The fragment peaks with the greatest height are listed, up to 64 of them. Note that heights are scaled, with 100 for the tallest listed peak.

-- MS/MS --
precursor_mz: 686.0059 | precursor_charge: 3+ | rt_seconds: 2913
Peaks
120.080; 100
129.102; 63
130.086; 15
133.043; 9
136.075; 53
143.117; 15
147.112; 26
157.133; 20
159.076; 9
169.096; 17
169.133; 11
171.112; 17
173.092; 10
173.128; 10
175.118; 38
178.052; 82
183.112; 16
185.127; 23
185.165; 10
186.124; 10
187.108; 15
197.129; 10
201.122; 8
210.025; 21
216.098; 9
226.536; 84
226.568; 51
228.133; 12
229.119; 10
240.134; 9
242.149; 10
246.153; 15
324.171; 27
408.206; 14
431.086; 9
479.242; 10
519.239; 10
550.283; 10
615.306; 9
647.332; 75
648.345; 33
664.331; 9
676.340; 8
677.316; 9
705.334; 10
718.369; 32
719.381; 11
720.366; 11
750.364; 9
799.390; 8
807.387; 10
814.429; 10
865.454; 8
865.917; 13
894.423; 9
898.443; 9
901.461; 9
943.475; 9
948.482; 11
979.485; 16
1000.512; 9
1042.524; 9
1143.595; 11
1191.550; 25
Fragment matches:
147.112: y1 +K
408.206: y4 +SSS
479.242: y5 +A
550.283: y6 +A
647.332: y7 +P
324.171: y7++
718.369: y8 +A
979.485: y11 +GGF
948.482: b10
1191.550: b13 +EGG
705.334: b15++ +FA
129.102: y1-H2O
130.086: y1-NH3
183.112: b2-NH3
240.134: b3-NH3
120.080: b3-H2O++
242.149: ALG internal
Leading candidate: KAGFSTALGDEGGFAPAASSSK
Confidence in the match: good
Calculated monoisotopic mass: 2054.9909 Da
Bond coverage: 9 of 21
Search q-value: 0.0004
Measured neutral mass: 2054.996 Da

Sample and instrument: Proteolysis was carried out with trypsin. What were the spectra measured on? Orbitrap Exploris 480.